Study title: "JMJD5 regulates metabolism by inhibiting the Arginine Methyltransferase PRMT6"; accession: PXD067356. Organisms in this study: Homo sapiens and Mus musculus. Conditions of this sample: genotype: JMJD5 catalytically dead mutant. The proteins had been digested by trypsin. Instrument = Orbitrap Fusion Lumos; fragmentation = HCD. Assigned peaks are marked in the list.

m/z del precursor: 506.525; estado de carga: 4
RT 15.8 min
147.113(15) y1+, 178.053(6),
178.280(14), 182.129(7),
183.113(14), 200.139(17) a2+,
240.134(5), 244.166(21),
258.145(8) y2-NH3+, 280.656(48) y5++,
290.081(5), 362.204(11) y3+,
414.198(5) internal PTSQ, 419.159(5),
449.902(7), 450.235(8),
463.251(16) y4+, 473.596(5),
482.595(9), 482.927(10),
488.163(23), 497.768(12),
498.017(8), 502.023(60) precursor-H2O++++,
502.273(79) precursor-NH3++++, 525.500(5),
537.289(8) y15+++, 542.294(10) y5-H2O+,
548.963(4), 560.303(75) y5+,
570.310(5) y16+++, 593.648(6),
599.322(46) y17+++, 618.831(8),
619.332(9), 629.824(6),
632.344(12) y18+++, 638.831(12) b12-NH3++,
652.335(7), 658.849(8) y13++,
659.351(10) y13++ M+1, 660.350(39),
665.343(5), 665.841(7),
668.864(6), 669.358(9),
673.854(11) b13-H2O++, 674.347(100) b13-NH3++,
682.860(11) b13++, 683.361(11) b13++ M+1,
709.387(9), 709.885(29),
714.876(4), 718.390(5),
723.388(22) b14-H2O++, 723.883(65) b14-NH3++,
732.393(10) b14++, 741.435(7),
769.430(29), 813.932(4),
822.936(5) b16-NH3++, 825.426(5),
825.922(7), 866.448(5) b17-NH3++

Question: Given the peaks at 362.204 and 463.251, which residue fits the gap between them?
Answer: Delta = 101.047; match: threonine (T) (residue mass 101.048).

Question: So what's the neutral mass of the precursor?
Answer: A neutral mass of 2022.071 Da follows from (m/z − 1.00728) × 4.

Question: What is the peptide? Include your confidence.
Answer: QVSVHRSQRGGTAVPTSQK
How sure: almost certain